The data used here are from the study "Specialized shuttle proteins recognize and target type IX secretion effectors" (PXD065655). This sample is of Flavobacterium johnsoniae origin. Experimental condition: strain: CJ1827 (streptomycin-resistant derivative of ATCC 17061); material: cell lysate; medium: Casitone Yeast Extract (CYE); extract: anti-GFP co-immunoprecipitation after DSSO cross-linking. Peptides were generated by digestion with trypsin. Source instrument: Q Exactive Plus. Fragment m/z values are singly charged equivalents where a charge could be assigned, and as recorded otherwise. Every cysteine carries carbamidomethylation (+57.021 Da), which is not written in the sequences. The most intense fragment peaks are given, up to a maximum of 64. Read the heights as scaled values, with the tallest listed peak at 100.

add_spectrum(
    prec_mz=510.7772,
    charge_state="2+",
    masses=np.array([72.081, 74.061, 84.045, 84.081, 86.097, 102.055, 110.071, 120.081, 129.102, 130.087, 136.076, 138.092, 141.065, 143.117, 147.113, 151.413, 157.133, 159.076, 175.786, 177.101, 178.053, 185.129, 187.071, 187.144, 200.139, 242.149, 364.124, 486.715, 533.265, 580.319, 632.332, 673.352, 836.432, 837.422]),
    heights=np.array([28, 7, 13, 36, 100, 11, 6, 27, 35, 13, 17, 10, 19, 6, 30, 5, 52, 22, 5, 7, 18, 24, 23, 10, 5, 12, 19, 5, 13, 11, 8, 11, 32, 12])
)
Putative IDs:
* ALGFVNSNAK [99%]
Modifications: none; Monoisotopic mass: 1019.5400 Da; Backbone bonds with an ion: 5 of 9; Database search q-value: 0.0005; Species: Flavobacterium johnsoniae; Measured neutral mass: 1019.540 Da
Annotated peaks: 86.097 imm L/I, 157.133 a2, 84.081 imm K-NH3, 129.102 y1-H2O, 836.432 y8, 147.113 y1, 72.081 imm V, 120.081 imm F, 185.129 b2, 533.265 y5, 130.087 y1-NH3, 242.149 b3, 632.332 y6, 200.139 y2-H2O